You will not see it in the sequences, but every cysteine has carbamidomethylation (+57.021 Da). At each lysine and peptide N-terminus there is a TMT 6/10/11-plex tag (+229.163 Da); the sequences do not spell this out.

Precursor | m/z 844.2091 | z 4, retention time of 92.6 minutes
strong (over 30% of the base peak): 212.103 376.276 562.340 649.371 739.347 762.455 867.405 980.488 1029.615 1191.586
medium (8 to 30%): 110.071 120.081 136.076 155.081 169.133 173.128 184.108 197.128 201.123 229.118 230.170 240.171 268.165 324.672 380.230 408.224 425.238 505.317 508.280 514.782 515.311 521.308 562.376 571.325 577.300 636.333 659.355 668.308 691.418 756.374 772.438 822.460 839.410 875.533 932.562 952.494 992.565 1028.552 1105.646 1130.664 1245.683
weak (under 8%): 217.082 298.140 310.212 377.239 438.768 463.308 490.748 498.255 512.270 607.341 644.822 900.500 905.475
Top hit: FMCAQLPNPVLDSISIIDTPGILSGEK (confidence 99%)
Mods: only the fixed ones
Chemical formula: C145[13C]8H251N33[15N]2O45S2
Calculated mass: 3372.8079 Da
Matched intensity: 78%
Protein match: EH domain-containing protein 1 (Ehd1, Q9WVK4)
Neutral mass: 3372.807 Da
Order taken from the database: P7-N8, P9-I17
Assigned peaks: imm(F) = 120.08 | internal-PG = 155.08 | internal-PV-CO = 169.13 | internal-SI-CO = 173.13 | internal-PN-CO = 184.11 | internal-PV = 197.13 | internal-SI = 201.12 | internal-PN = 212.10 | internal-DT = 217.08 | internal-LD = 229.12 | intact tag = 230.17 | internal-PGI = 268.17 | internal-PVL = 310.21 | y1 = 376.28 | b1 = 377.24 | internal-PNPV = 408.22 | internal-PVLD = 425.24 | y2 = 505.32 | b2 = 508.28 | internal-PVLDS = 512.27 | y8++ = 515.31 | internal-PNPVL = 521.31 | y3 = 562.34 | internal-PNPVLD = 636.33 | y4 = 649.37 | b3 = 668.31 | b4 = 739.35 | y5 = 762.46 | a5 = 839.41 | b5 = 867.41 | y6 = 875.53 | y7 = 932.56 | a6 = 952.49 | b6 = 980.49 | y8 = 1029.62 | y9 = 1130.66 | b8 = 1191.59 | y10 = 1245.68
Probably mixed in: AQETLQQLTSVLGLMESVK (3+, m/z 845.15): y3 = 562.38 | b4 = 659.36 | y4 = 691.42 | b5 = 772.44 | y5 = 822.46 | b6 = 900.50 | y7 = 992.57 | b7 = 1028.55 | y8 = 1105.65

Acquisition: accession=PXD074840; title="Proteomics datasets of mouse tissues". The sample was taken from Mus musculus. Experimental condition: strain: C57BL/6N; sex: male and female mixed in TMT set. The protein sample was treated with trypsin for digestion. Acquired on Orbitrap Exploris 240 with HCD.